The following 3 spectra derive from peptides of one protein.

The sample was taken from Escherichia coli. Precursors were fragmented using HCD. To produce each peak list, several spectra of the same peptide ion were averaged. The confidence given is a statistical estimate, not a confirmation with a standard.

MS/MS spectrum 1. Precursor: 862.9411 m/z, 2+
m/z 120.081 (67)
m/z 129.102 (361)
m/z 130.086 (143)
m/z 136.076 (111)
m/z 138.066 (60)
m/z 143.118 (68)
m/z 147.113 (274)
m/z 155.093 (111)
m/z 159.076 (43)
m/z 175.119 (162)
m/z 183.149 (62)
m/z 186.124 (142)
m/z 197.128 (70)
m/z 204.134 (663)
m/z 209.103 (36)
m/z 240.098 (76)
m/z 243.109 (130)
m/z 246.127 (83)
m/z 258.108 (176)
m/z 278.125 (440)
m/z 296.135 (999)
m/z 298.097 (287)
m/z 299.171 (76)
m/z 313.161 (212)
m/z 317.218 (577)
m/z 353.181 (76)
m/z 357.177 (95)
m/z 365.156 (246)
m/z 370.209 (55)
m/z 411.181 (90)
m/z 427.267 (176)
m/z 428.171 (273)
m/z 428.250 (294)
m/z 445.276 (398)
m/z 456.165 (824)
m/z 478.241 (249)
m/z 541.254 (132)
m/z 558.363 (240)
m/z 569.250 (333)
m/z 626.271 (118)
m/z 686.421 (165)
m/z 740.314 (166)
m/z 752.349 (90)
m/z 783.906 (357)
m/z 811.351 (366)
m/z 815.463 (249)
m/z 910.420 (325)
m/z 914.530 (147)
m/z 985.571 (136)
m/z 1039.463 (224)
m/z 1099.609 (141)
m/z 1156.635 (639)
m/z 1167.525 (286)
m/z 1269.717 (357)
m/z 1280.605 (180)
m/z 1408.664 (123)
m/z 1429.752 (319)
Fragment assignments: y1 +K at 147.113; y2 +G at 204.134; y3 +L at 317.218; y4 +Q at 445.276; y5 +I at 558.363; y6 +Q at 686.421; y7 +E at 815.463; y8 +V at 914.530; y9 +A at 985.571; y10 +N at 1099.609; y11 +G at 1156.635; y12 +I at 1269.717; y13 +C(+57.02) at 1429.752; y14++ +H at 783.906; b2 +SA at 159.076; b3 +H at 296.135; b4 +C(+57.02) at 456.165; b5 +I at 569.250; b6 +G at 626.271; b7 +N at 740.314; b8 +A at 811.351; b9 +V at 910.420; b10 +E at 1039.463; b11 +Q at 1167.525; b12 +I at 1280.605; b13 +Q at 1408.664; y1-H2O at 129.102; y1-NH3 at 130.086; y2-H2O at 186.124; y4-H2O at 427.267; y4-NH3 at 428.250; b3-H2O at 278.125; a4 at 428.171; a5 at 541.254; internal-AH at 209.103; internal-EQ-H2O at 240.098; internal-GNA at 243.109; internal-EQ at 258.108; internal-HC(+57.02) at 298.097; internal-QLG at 299.171; internal-VEQ at 357.177; internal-QIQ at 370.209; internal-HC(+57.02)I at 411.181
Peptide: SAHC(+57.02)IGNAVEQIQLGK [99%]

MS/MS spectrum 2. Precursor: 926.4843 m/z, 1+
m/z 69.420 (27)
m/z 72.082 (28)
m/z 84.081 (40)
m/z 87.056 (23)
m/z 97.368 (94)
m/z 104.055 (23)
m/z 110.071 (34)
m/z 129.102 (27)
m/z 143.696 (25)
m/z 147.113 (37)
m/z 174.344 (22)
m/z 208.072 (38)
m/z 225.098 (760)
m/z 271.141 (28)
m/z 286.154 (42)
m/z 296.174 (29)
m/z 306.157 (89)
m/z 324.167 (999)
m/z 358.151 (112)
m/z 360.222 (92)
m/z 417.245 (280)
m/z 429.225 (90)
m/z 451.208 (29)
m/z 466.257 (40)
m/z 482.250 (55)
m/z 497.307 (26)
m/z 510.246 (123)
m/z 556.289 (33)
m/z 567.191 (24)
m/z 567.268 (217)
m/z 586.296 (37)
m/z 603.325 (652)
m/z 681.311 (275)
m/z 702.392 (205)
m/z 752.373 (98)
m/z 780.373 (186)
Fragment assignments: y1 +K at 147.113; y3 +NV at 360.222; y4 +G at 417.245; y5 +W at 603.325; y6 +V at 702.392; b2 +SH at 225.098; b3 +V at 324.167; b4 +W at 510.246; b5 +G at 567.268; b6 +N at 681.311; b7 +V at 780.373; y1-H2O at 129.102; y5-NH3 at 586.296; a3 at 296.174; a4 at 482.250; a7 at 752.373; internal-GNV at 271.141; internal-VW at 286.154; internal-WGN at 358.151; Imm-V at 72.082; Imm-K-NH3 at 84.081; Imm-N at 87.056; Imm-H at 110.071
Peptide: SHVWGNVK [99%]

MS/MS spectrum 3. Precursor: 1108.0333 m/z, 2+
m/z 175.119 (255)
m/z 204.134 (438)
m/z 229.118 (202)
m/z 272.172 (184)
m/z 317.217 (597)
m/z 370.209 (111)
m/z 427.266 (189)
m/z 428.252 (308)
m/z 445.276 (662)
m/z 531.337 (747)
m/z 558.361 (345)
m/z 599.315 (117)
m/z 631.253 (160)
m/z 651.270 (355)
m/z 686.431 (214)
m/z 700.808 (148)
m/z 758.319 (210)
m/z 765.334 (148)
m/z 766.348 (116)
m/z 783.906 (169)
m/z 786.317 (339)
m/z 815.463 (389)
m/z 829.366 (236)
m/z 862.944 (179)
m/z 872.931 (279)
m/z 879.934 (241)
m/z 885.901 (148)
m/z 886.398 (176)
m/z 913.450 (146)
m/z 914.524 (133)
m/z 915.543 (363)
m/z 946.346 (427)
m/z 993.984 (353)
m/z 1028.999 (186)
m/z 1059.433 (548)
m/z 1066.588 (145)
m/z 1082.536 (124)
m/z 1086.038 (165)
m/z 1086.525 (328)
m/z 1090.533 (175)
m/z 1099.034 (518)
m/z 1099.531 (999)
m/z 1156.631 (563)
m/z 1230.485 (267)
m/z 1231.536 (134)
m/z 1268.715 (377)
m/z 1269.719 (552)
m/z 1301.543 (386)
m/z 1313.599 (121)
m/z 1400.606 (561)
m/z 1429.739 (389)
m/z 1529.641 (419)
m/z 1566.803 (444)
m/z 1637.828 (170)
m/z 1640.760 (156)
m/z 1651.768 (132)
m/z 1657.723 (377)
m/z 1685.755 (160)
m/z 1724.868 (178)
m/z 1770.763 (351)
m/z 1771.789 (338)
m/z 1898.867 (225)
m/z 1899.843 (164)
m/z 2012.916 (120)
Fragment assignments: y2 +GK at 204.134; y3 +L at 317.217; y4 +Q at 445.276; y5 +I at 558.361; y6 +Q at 686.431; y7 +E at 815.463; y8 +V at 914.524; y11 +GNA at 1156.631; y12 +I at 1269.719; y13 +C(+57.02) at 1429.739; y14 +H at 1566.803; y14++ at 783.906; y15 +A at 1637.828; y16 +S at 1724.868; y16++ at 862.944; y17++ +T at 913.450; y19++ +C(+57.02)A at 1028.999; b8 at 786.317; b9 +C(+57.02) at 946.346; b10 +I at 1059.433; b12 +GN at 1230.485; b13 +A at 1301.543; b13++ at 651.270; b14 +V at 1400.606; b14++ at 700.808; b15 +E at 1529.641; b15++ at 765.334; b16 +Q at 1657.723; b16++ at 829.366; b17 +I at 1770.763; b17++ at 885.901; b18 +Q at 1898.867; y4-H2O at 427.266; y4-NH3 at 428.252; b7-H2O at 631.253; a8 at 758.319; parent-H2O++ at 1099.034; parent-NH3++ at 1099.531; internal-VE at 229.118; internal-QIQ at 370.209; b17++ isotope at 886.398; b17 isotope at 1771.789; b18 isotope at 1899.843
Peptide: SAC(+57.02)ATSAHC(+57.02)IGNAVEQIQLGK [99%]

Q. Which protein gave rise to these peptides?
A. 3-oxoacyl-[acyl-carrier-protein] synthase 1 (fabB, P0A953).

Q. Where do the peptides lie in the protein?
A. SHVWGNVK (46-53), SACATSAHCIGNAVEQIQLGK (161-181), SAHCIGNAVEQIQLGK (166-181).

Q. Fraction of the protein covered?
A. They cover 7% of the protein, 29 of its 406 residues.